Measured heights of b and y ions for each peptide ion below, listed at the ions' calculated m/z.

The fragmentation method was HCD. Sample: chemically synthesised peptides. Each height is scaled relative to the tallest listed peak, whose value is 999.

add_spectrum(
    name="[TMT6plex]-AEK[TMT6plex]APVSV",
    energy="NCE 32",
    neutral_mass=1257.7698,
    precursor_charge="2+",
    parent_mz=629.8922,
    peak_mz=[205.118, 301.207, 401.239, 429.776, 472.277, 478.302, 527.837, 571.353, 787.508, 829.534, 858.545, 958.577],
    abundance=[30, 80, 80, 360, 20, 120, 999, 420, 20, 30, 60, 30],
    label=["y2", "b1", "y4", "b4(2+)", "y5", "b5(2+)", "b6(2+)", "b7(2+)", "b3", "y6", "b4", "y7"]
)

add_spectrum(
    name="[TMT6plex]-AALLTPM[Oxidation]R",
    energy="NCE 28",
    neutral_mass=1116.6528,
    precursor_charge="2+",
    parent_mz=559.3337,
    peak_mz=[175.119, 301.207, 372.244, 419.207, 485.328, 520.255, 598.413, 633.339, 699.460, 746.423, 817.460, 943.548],
    abundance=[589, 340, 350, 30, 589, 30, 679, 40, 999, 40, 90, 50],
    label=["y1", "b1", "b2", "y3", "b3", "y4", "b4", "y5", "b5", "y6", "y7", "b7"]
)

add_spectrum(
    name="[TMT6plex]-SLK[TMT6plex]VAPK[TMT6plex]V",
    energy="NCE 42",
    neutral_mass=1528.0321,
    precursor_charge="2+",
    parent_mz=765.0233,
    peak_mz=[317.202, 430.286, 443.810, 475.344, 479.328, 550.384, 572.397, 606.926, 643.434, 706.484, 742.502, 787.544, 886.613, 957.650, 1099.760, 1212.844],
    abundance=[310, 200, 60, 80, 80, 20, 999, 80, 500, 90, 130, 829, 480, 430, 40, 30],
    label=["b1", "b2", "b4(2+)", "y2", "b5(2+)", "y6(2+)", "y3", "y7(2+)", "y4", "b7(2+)", "y5", "b3", "b4", "b5", "y6", "y7"]
)

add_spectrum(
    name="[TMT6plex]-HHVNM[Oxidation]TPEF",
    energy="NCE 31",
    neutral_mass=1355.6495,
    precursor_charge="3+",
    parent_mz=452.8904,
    peak_mz=[166.086, 252.648, 302.182, 359.203, 367.229, 392.182, 432.721, 483.245, 504.288, 531.771, 596.293, 603.356, 717.399, 864.435, 965.482],
    abundance=[999, 125, 104, 718, 343, 42, 833, 385, 510, 52, 187, 479, 219, 31, 42],
    label=["y1", "b2(2+)", "b3(2+)", "b4(2+)", "b1", "y3", "b5(2+)", "b6(2+)", "b2", "b7(2+)", "b8(2+)", "b3", "b4", "b5", "b6"]
)

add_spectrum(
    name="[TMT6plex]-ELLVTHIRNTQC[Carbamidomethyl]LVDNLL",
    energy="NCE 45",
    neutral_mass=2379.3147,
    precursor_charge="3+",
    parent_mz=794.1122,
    peak_mz=[132.102, 245.186, 359.213, 461.782, 472.297, 518.324, 585.381, 596.374, 653.396, 684.449, 686.408, 703.919, 767.949, 785.497, 847.964, 922.556, 1011.554, 1035.640],
    abundance=[70, 80, 739, 200, 759, 120, 999, 120, 120, 509, 80, 260, 609, 480, 250, 130, 50, 100],
    label=["y1", "y2", "b1", "b6(2+)", "b2", "b7(2+)", "b3", "b8(2+)", "b9(2+)", "b4", "y6", "b10(2+)", "b11(2+)", "b5", "b12(2+)", "b6", "b15(2+)", "b7"]
)

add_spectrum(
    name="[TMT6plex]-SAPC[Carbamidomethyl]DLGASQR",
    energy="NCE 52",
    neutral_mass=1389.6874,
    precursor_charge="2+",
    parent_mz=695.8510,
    peak_mz=[175.119, 303.178, 317.202, 388.239, 390.210, 461.247, 485.292, 518.268, 631.352, 645.323, 746.379, 760.350, 873.434, 906.410, 930.455, 1003.463],
    abundance=[699, 90, 999, 789, 80, 30, 30, 90, 360, 40, 20, 410, 20, 20, 30, 20],
    label=["y1", "y2", "b1", "b2", "y3", "y4", "b3", "y5", "y6", "b4", "y7", "b5", "b6", "y8", "b7", "y9"]
)

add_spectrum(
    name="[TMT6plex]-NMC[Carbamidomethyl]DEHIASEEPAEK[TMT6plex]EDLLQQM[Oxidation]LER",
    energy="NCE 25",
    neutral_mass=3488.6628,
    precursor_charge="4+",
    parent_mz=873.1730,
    peak_mz=[508.710, 565.252, 600.771, 635.284, 644.287, 708.808, 750.311, 773.329, 815.375, 879.354, 914.127, 973.017, 1016.413, 1037.538, 1102.059, 1145.575, 1181.094, 1237.636],
    abundance=[999, 473, 368, 53, 105, 105, 263, 263, 53, 210, 105, 315, 53, 105, 53, 210, 473, 105],
    label=["b6(2+)", "b7(2+)", "b8(2+)", "b3", "b9(2+)", "b10(2+)", "b4", "b11(2+)", "b17(3+)", "b5", "y21(3+)", "y14(2+)", "b6", "y15(2+)", "y16(2+)", "y17(2+)", "y18(2+)", "y19(2+)"]
)

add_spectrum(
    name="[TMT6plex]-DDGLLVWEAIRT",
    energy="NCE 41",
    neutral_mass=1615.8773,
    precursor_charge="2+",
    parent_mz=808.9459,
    peak_mz=[276.167, 345.197, 389.251, 460.224, 460.288, 517.246, 630.330, 743.414, 749.417, 775.410, 842.482, 874.478, 987.562, 1028.561, 1157.668, 1228.641, 1272.695],
    abundance=[100, 350, 50, 559, 280, 210, 689, 999, 50, 100, 739, 50, 90, 130, 370, 50, 110],
    label=["y2", "b1", "y3", "b2", "y4", "b3", "b4", "b5", "b11(2+)", "y6", "b6", "y7", "y8", "b7", "y10", "b9", "y11"]
)

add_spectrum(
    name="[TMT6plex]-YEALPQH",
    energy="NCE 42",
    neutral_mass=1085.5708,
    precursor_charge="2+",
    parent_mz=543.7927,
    peak_mz=[156.077, 284.135, 381.188, 393.234, 494.272, 522.276, 565.309, 593.313, 706.397, 803.450],
    abundance=[999, 20, 70, 130, 90, 559, 140, 709, 250, 10],
    label=["y1", "y2", "y3", "b1", "y4", "b2", "y5", "b3", "b4", "b5"]
)

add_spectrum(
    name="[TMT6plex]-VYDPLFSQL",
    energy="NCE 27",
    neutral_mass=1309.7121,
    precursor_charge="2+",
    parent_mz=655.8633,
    peak_mz=[260.160, 329.239, 347.193, 492.302, 494.261, 607.329, 704.382, 817.466, 964.534, 1051.566, 1179.625],
    abundance=[140, 20, 170, 20, 50, 310, 200, 999, 480, 180, 20],
    label=["y2", "b1", "y3", "b2", "y4", "b3", "b4", "b5", "b6", "b7", "b8"]
)